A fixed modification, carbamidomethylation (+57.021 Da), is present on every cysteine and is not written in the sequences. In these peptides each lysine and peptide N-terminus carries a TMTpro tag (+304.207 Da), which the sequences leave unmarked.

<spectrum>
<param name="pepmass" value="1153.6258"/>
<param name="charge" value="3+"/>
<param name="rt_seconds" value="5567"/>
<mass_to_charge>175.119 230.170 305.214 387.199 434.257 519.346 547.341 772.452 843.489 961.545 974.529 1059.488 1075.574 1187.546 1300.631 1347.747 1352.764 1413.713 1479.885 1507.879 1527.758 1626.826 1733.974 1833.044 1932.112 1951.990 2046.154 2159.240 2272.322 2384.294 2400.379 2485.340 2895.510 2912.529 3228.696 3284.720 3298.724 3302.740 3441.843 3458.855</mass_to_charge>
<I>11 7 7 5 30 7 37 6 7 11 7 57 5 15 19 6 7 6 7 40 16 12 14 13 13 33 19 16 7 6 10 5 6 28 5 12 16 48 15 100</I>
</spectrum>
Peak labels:
175.119: y1
305.214: tag ion
387.199: y3
434.257: b1
519.346: a2
547.341: b2
772.452: b4
843.489: b5
961.545: int. PQAMTK
974.529: b6
1059.488: y9
1075.574: b7
1187.546: y10
1300.631: y11
1413.713: y12
1479.885: a8
1507.879: b8
1527.758: y13
1626.826: y14
1733.974: b10
1833.044: b11
1932.112: b12
1951.990: y17
2046.154: b13
2159.240: b14
2272.322: b15
2384.294: y18
2400.379: b16
2485.340: y19
2895.510: y23-NH3
2912.529: y23
3458.855: precursor
Interpretation: EIPQAMTKPEVVNILQPQTTMNPDR (high)
Mods: only the fixed ones
Precursor mass error: -0.1 ppm
Cleavages seen: 16 of 24
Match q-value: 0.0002
Source protein: NOVA alternative splicing regulator 2 (Nova2, F1M4H5)
Protein positions: 169-193
Species: Rattus norvegicus
Precursor neutral mass: 3457.856 Da

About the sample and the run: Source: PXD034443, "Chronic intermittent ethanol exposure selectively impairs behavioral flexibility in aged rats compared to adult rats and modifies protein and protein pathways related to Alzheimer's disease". The analysed material came from Rattus norvegicus. Sample conditions: material: hippocampus; time: young adult (8 weeks old at start); tmt mix: ethanol gavage and water gavage rats; fraction: 8. Peptides were produced with trypsin as the protease. Data were collected on Q Exactive HF.